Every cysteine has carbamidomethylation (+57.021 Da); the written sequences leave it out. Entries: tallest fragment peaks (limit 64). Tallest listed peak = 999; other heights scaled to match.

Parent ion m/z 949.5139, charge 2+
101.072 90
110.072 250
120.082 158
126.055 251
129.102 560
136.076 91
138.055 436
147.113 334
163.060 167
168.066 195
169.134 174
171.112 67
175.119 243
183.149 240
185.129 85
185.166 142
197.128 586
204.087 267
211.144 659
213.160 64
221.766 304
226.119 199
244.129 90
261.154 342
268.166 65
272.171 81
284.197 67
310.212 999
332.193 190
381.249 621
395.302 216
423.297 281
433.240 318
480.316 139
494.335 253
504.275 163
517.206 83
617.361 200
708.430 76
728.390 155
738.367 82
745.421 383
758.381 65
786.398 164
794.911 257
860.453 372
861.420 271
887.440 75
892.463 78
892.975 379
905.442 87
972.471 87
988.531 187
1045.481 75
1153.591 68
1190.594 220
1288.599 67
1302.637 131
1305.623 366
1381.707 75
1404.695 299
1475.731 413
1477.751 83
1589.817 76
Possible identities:
#1 IPVIAVDSDKN(deam)QLATANK (0.98)
PTMs: deamidation on N11 | Precursor mass error: -1.3 ppm | Share of listed intensity explained: 73% | Protein: Peroxisomal bifunctional enzyme (EHHADH, Q08426) | Location: 321-338 | Organism: Homo sapiens | Neutral mass: 1897.013 Da
Annotated peaks:
310.21,b3
211.14,b2
381.25,PVIA internal
197.13,PV internal
129.10,y1-H2O
1475.73,y14
745.42,y7
892.98,y17^2
860.45,y8
1305.62,y12
261.15,y2
147.11,y1
433.24,y4
1404.70,y13
423.30,b4
794.91,y15^2
494.34,b5
183.15,a2
1190.59,y11
395.30,a4
617.36,y6
332.19,y3
988.53,y9
169.13,PV-CO internal
786.40,y15-NH3^2
504.28,y5
728.39,y7-NH3
185.17,VI-CO internal
480.32,PVIAV internal
244.13,y2-NH3
101.07,imm(Q)
185.13,IA internal
738.37,y14^2
892.46,b9-H2O
708.43,b7
171.11,AV internal
284.20,VIA internal
1288.60,y12-NH3
213.16,VI internal

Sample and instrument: Sample: Homo sapiens. Experimental condition: material: liver tissue; method: LC-MS/MS, Q Exactive HF. The peptides come from proteins digested with trypsin. Method used for fragmentation: HCD.